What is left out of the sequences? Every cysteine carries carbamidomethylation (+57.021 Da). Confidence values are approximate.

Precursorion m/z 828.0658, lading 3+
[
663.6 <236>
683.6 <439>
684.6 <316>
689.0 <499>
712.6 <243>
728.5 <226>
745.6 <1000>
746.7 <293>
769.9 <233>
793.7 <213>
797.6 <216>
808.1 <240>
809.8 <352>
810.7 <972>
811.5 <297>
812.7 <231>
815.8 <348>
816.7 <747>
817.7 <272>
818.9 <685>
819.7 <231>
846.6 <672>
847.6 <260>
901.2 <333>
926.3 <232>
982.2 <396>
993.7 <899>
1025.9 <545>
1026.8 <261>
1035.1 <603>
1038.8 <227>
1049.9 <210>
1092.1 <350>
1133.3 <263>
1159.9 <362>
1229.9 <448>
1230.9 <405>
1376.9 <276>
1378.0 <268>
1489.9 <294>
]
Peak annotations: 683.6 = y6, 689.0 = b13^2, 712.6 = b7, 745.6 = b14^2, 818.9 = b15^2, 846.6 = y7, 847.6 = y7 isotope, 982.2 = b17^2, 993.7 = y8, 1025.9 = b18^2, 1133.3 = b20^2, 1159.9 = b21-18^2, 1229.9 = b12, 1230.9 = b12 isotope, 1376.9 = b13, 1378.0 = b13 isotope, 1489.9 = b14
Candidate peptides:
- TGQQPSITDDSVFIFYYSQSAK - very likely, 90%
Molecular formula: C112H164N26O38 | Monoisotopic mass: 2481.1700 Da | Precursor error: +2.2 ppm | Matched intensity: 51% | Bonds covered: 9 of 21 | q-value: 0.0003 | Neutral mass: 2481.176 Da | Order taken from the database: T1-I7, T8-V12, Q19-S20, A21-K22

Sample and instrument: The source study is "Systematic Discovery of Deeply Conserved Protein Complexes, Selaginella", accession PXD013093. Sample organism: Selaginella moellendorffii. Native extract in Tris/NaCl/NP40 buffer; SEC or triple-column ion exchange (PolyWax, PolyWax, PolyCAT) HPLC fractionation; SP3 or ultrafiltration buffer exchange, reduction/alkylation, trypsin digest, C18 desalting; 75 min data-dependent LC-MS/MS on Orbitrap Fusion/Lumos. Enzyme: trypsin. Instrument of acquisition: Orbitrap Fusion Lumos. Fragment m/z values are accurate only to about 0.5.